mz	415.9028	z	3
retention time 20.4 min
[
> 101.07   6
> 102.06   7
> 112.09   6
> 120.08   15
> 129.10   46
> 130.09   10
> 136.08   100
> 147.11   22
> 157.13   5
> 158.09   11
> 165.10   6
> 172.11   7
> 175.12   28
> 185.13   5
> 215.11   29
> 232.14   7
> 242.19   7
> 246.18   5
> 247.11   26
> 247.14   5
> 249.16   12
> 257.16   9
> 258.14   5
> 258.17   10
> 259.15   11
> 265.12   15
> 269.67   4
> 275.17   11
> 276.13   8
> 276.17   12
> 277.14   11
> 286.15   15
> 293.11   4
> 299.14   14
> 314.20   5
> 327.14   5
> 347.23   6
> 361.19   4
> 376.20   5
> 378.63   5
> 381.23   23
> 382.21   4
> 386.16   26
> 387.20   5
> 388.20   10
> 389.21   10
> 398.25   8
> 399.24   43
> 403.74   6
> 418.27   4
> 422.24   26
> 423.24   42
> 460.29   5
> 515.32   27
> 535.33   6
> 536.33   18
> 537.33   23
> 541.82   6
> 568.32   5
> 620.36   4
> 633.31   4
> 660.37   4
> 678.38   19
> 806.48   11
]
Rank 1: YYLKYPATVK
Assignment confidence: very high, 99%
Theoretical neutral mass: 1244.6805 Da; Matched intensity: 37%; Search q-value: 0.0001; From protein: Tyrosine--tRNA ligase (tyrS, Q6M0K7); Location: 259-268; Residues the ladder does not order: none
Peak identities:
m/z 136.08: Imm-Y
m/z 129.10: y1-H2O
m/z 515.32: y5
m/z 147.11: y1
m/z 678.38: y6
m/z 299.14: a2
m/z 249.16: y5-H2O++
m/z 806.48: y7
m/z 258.17: y5++
m/z 130.09: y1-NH3
m/z 403.74: y7++
m/z 347.23: y3
m/z 541.82: y9++
m/z 460.29: y8++
m/z 246.18: y2
m/z 327.14: b2
m/z 568.32: b4
m/z 418.27: y4
m/z 660.37: y6-H2O

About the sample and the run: The study covers Nitratidesulfovibrio vulgaris str. Hildenborough and Methanococcus maripaludis S2. Experimental condition: treatment: monoculture; material: whole cells; medium: CCMA medium, anaerobic, 37 °C; time: stationary phase. Digestion was done with trypsin. Setup: Orbitrap Exploris 480, HCD.